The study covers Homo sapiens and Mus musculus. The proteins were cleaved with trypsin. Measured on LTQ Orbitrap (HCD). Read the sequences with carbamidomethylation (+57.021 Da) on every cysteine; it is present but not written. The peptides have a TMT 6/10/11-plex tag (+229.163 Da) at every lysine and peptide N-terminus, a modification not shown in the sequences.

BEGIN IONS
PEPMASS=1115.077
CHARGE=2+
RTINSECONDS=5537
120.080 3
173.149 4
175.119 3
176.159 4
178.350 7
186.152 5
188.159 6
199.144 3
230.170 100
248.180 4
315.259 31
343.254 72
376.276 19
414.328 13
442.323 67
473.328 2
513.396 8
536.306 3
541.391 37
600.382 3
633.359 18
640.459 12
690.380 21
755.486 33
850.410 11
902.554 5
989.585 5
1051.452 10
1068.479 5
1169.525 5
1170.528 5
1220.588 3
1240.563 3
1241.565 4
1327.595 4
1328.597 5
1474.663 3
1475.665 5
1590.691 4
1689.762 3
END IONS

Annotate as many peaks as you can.
* 376.276 = y1
* 536.306 = y2
* 633.359 = y3
* 690.380 = y4
* 850.410 = y5
* 1068.479 = y6
* 1169.525 = y7
* 1240.563 = y8
* 1327.595 = y9
* 1474.663 = y10
* 343.254 = b1
* 442.323 = b2
* 541.391 = b3
* 640.459 = b4
* 755.486 = b5
* 902.554 = b6
* 989.585 = b7
* 1051.452 = y6-NH3
* 315.259 = a1
* 414.328 = a2
* 513.396 = a3
* 199.144 = int(VV)
* 120.080 = imm(F)
* 230.170 = whole tag
* 1170.528 = y7 M+1
* 1241.565 = y8 M+1
* 1328.597 = y9 M+1
* 1475.665 = y10 M+1

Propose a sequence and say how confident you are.
LVVVDFSATW(+31.99)CGPCK [0.90]

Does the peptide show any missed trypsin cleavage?
Missed cleavages: none.